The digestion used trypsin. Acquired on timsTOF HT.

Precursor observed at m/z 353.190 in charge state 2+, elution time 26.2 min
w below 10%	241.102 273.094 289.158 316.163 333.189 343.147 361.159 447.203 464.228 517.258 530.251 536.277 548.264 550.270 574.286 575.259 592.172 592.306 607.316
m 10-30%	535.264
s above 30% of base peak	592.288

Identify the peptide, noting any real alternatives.
- IGAMTGR - 99%

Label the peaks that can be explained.
* 333.189 = y3+ +TGR
* 464.228 = y4+ +M
* 535.264 = y5+ +A
* 592.288 = y6+ +G
* 316.163 = y3-NH3+
* 447.203 = y4-NH3+
* 517.258 = y5-H2O+
* 574.286 = y6-H2O+
* 575.259 = y6-NH3+

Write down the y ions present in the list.
y3, y4, y5 and y6.